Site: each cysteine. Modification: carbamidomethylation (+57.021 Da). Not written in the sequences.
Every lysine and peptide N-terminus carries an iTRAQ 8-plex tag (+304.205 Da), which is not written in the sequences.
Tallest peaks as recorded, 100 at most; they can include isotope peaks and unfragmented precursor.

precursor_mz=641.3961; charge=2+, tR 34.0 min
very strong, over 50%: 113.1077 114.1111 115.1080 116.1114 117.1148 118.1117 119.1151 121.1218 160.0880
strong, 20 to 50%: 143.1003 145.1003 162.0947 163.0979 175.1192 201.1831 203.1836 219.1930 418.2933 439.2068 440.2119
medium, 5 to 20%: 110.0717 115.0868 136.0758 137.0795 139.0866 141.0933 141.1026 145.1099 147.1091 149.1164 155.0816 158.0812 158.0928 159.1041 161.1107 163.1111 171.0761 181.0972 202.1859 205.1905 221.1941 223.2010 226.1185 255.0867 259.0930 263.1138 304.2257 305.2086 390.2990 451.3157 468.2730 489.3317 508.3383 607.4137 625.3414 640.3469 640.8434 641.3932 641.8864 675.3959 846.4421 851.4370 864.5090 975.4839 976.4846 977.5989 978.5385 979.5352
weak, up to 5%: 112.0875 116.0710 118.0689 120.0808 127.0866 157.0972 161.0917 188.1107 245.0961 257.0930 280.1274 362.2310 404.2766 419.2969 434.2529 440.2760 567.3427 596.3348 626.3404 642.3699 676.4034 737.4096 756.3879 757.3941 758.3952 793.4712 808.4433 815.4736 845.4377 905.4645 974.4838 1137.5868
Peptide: LAADVGK
Probability: 0.90
Other contenders: none
Mods: only the fixed ones; Backbone bonds with an ion: 5 of 6; Observed mass: 1280.778 Da; Order taken from the database: A3-D4
Peak identities: 113.1077 (reporter ion), 114.1111 (reporter ion), 115.1080 (reporter ion), 116.1114 (reporter ion), 117.1148 (reporter ion), 118.1117 (reporter ion), 119.1151 (reporter ion), 121.1218 (reporter ion), 390.2990 (a1), 418.2933 (b1), 419.2969 (b1 iso1), 451.3157 (y1), 489.3317 (b2), 508.3383 (y2), 607.4137 (y3), 675.3959 (b4), 676.4034 (b4 iso1), 793.4712 (y5), 864.5090 (y6)

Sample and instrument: Sample from Homo sapiens. Conditions of this sample: material: uterosacral ligament connective tissue. The peptides result from digestion with trypsin. The instrument in this experiment was Q Exactive.